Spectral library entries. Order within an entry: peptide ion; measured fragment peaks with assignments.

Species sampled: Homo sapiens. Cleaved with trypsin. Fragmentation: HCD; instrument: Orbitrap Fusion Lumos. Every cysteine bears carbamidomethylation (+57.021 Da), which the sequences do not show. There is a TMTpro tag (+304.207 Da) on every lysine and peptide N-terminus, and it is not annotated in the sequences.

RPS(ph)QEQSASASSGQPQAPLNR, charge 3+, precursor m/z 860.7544
110.071;16
175.119;16 (y1+)
193.108;14
226.119;15 (int(QP))
269.107;11
272.135;7 (y2-NH3+)
297.156;10 (int(PQA))
314.199;16 (b3-H3PO4++)
364.230;7
366.123;14
378.228;11 (b4-H3PO4++)
384.134;11
398.227;11 (y7++)
419.294;8
428.752;11
442.749;13 (b5-H3PO4++)
444.289;10
451.754;6
461.316;17 (b1+)
482.272;20 (y4-NH3+)
491.738;7 (b5++)
492.781;8
499.299;45 (y4+)
506.779;11 (b6-H3PO4++)
541.289;8
550.295;10 (b7-H3PO4++)
555.767;7 (b6++)
570.336;29 (y5+)
571.816;8
585.813;12 (b8-H3PO4++)
620.324;13
627.390;6 (b3-H3PO4+)
629.329;19 (b9-H3PO4++)
664.848;11 (b10-H3PO4++)
669.312;9 (b9-H2O++)
698.395;11 (y6+)
699.358;7
708.364;10 (b11-H3PO4++)
778.420;11 (y7-NH3+)
780.390;8 (b13-H3PO4++)
788.903;12
795.447;100 (y7+)
822.092;8
828.095;32 (p-H3PO4+++)
834.099;14
844.419;15 (b14-H3PO4++)
853.424;6 (b4+)
923.505;6 (y8+)
980.527;22 (y9+)
992.005;9
1001.009;18
1010.014;11
1067.559;25 (y10+)
1152.560;10
1154.589;32 (y11+)
1161.071;19
1163.075;16
1170.076;9
1225.628;17 (y12+)
1312.659;25 (y13+)
1383.696;11 (y14+)
1470.730;15 (y15+)
1598.787;6 (y16+)
1659.836;7
ID confidence: very high